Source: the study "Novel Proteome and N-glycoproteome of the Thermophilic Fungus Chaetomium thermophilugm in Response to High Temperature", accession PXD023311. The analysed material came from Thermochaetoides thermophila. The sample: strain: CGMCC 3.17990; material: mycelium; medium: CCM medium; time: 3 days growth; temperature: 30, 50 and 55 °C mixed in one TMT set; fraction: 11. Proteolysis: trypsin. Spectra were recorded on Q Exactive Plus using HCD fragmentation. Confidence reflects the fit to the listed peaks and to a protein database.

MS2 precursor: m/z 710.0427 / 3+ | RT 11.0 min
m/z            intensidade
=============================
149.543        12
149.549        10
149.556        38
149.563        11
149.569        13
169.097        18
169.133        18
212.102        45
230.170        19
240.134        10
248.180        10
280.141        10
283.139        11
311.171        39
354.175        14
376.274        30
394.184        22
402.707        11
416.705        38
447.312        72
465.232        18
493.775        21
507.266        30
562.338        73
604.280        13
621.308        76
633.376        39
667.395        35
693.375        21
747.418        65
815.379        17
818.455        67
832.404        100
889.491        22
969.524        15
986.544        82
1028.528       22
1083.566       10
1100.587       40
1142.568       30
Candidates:
1) AAHNINPNPVNPAANADAK[TMT6plex]: very strong
PTMs: a TMT 6/10/11-plex tag on K19; Molecular formula: C88[13C]4H147N28[15N]O29; Calculated mass: 2127.1024 Da; Explained intensity: 86%; Bonds covered: 15 of 18; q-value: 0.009; Protein match: Uncharacterized protein (CTHT_0011220, G0S0U0); Protein's organism: Chaetomium thermophilum; Observed mass: 2127.106 Da; Residues whose order the peaks leave open: A1-H3, P7-N8
Assigned peaks: int PA at 169.10 | int NP at 212.10 | whole tag at 230.17 | int PAA at 240.13 | b3 at 280.14 | int NPA at 283.14 | int NPV at 311.17 | int NPAA at 354.18 | y1 at 376.27 | b4 at 394.18 | b8^2 at 416.71 | y2 at 447.31 | b9^2 at 465.23 | y8^2 at 493.78 | b5 at 507.27 | y3 at 562.34 | b6-NH3 at 604.28 | b6 at 621.31 | y4 at 633.38 | y5 at 747.42 | b8-NH3 at 815.38 | y6 at 818.46 | b8 at 832.40 | y7 at 889.49 | y8-NH3 at 969.52 | y8 at 986.54 | b10 at 1028.53 | y9-NH3 at 1083.57 | y9 at 1100.59 | b11 at 1142.57